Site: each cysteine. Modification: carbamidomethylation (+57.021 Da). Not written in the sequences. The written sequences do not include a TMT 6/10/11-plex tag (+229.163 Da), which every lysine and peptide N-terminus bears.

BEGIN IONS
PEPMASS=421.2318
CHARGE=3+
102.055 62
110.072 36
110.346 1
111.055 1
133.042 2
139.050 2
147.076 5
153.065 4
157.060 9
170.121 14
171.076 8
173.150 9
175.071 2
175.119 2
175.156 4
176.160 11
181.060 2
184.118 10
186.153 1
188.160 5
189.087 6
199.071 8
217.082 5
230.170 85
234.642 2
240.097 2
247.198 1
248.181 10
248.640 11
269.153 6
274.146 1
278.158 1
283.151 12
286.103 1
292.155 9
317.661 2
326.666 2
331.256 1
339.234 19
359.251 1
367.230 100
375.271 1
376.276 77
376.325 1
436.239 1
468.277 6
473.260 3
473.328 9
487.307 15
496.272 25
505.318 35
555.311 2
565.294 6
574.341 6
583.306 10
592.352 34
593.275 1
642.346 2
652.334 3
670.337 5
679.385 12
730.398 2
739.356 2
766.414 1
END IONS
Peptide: HESSSEK
ID confidence: high, 99%
Could also be: none found
Matched intensity: 84% | Backbone bonds with an ion: 6 of 6 | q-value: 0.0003 | Protein's organism: Homo sapiens | Order taken from the database: none
Annotated peaks: 102.055 immonium E; 110.072 immonium H; 147.076 internal SS-CO; 157.060 internal SS-H2O; 175.071 internal SS; 184.118 b_1++; 189.087 internal ES-CO; 199.071 internal ES-H2O; 217.082 internal ES; 230.170 cleaved tag; 248.640 b_2++; 283.151 b_3-H2O++; 292.155 b_3++; 326.666 b_4-H2O++; 339.234 a_1; 359.251 y_1-NH3; 367.230 b_1; 376.276 y_1; 468.277 a_2; 487.307 y_2-H2O; 496.272 b_2; 505.318 y_2; 555.311 a_3; 565.294 b_3-H2O; 574.341 y_3-H2O; 583.306 b_3; 592.352 y_3; 642.346 a_4; 670.337 b_4; 679.385 y_4; 739.356 b_5-H2O; 766.414 y_5

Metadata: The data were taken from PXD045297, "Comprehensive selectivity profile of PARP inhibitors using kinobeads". Species: Homo sapiens. Sample details: material: lysate mix of HEK293, K-562, HepG2 cells and placenta; method: kinobeads pull-down, TMT labelled. Proteins were digested with trypsin.